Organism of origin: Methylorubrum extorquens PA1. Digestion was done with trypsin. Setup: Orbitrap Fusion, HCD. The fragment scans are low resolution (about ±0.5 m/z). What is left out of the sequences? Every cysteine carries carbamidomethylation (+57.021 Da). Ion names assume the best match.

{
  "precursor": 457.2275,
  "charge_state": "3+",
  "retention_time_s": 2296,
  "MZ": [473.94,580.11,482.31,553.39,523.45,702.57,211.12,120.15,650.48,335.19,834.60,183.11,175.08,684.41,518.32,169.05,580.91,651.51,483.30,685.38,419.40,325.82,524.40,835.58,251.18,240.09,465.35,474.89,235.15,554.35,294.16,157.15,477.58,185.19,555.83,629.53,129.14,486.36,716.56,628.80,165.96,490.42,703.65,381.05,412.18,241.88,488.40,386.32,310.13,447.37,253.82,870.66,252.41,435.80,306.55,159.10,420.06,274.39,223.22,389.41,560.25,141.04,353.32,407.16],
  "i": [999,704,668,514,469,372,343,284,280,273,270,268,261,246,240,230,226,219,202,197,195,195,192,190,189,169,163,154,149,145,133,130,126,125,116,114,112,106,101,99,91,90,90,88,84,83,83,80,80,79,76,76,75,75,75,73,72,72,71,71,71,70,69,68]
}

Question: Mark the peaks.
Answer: {"imm(F)": 120.15, "y1-H2O+": 157.15, "a2+": 159.10, "y1+": 175.08, "y3++": 241.88, "y5++": 325.82, "y2+": 335.19, "b9-H2O++": 435.80, "y3-NH3+": 465.35, "y3+": 482.31, "y3+ isotope": 483.30, "y8++": 486.36, "b10++ or b5-H2O+": 518.32, "y4+": 553.39, "y4+ isotope": 554.35, "y5+": 650.48, "y7+": 834.60, "b9-H2O+": 870.66}

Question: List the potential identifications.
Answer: EGVLHPSPAFCR (99%)

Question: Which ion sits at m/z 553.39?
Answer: For m/z 553.39, the assignment is y4+: the last 4 residues (AFCR), charge 1+.

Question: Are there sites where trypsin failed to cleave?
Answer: No missed sites.

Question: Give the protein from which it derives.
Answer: histidine kinase (KEC54_22770, A0AAX3WCC5), residues 49 to 60; it is shared, with other genes numbering 1.